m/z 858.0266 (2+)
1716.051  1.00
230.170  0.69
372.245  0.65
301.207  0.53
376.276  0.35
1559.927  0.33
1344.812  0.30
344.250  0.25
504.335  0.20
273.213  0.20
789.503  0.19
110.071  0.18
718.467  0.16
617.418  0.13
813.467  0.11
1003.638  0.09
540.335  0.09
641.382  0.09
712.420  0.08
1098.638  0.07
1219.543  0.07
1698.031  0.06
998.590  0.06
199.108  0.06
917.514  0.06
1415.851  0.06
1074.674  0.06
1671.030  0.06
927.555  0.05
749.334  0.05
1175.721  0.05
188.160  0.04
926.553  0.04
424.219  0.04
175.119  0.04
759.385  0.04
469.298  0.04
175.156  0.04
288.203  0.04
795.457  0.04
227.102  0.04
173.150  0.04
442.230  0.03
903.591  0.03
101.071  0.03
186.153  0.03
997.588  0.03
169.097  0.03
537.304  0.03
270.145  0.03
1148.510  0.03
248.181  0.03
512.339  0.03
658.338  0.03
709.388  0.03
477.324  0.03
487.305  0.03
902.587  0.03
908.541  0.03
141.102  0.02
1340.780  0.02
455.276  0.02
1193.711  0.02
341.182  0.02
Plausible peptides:
1. (tmt)-AAPATATIATLQK(tmt) 99%
Mods: a TMT 6/10/11-plex tag on the N-terminus and a TMT 6/10/11-plex tag on K13
Elemental formula: C71[13C]8H137N17[15N]2O22
Calculated monoisotopic mass: 1714.0395 Da
Matched intensity: 60%
Bonds covered: 12 of 12
Neutral mass: 1714.039 Da
Residues whose order the peaks leave open: none
Ion assignments:
101.071	imm Q
141.102	int. AP-CO
169.097	int. AP
230.170	intact tag
270.145	int. PAT
273.213	a1
301.207	b1
341.182	int. APAT
344.250	a2
372.245	b2
376.276	y1
442.230	int. PATAT
469.298	b3
487.305	y2-NH3
504.335	y2
512.339	a4
540.335	b4
617.418	y3
641.382	b5
712.420	b6
718.467	y4
789.503	y5
795.457	b7-H2O
813.467	b7
902.587	y6
908.541	b8-H2O
926.553	b8
997.588	b9
1003.638	y7
1074.674	y8
1098.638	b10
1175.721	y9
1193.711	b11-H2O

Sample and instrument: Source organism: Homo sapiens. Sample details: material: esophageal biopsy; multiplexed: Barrett's esophagus, paired adjacent normal and non-Barrett's control biopsies. The peptides come from proteins digested with trypsin. Which instrument? Q Exactive HF-X. These are deconvoluted peaks, so an ion of higher charge, the precursor included, can appear at its 1+ m/z.